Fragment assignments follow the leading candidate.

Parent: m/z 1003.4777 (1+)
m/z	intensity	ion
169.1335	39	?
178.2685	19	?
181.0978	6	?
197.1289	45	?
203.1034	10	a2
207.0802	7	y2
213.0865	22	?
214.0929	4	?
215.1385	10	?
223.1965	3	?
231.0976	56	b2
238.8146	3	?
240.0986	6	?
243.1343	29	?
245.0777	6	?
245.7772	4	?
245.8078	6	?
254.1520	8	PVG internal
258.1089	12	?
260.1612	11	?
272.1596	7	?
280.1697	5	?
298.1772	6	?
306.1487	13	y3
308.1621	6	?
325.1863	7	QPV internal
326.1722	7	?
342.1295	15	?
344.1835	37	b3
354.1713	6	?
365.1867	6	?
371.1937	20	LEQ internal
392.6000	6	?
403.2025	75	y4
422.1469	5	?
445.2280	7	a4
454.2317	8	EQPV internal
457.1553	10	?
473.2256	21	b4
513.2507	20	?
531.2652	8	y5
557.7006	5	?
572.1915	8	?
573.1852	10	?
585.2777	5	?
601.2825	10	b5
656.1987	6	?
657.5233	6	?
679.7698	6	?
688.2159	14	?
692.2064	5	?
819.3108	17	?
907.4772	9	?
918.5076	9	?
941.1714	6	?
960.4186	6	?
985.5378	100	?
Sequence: TELEQPVGM
Match probability: 99%
Mods: none
Matched intensity: 35%
From protein: Protein SON (SON, P18583)
Protein positions: 511-519
Observed mass: 1002.470 Da
Residues the ladder does not order: T1-E2, G8-M9

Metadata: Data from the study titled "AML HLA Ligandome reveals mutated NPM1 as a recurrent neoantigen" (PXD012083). The specimen is from Homo sapiens. Enzyme: none (no digestion step). Precursor fragmentation: HCD.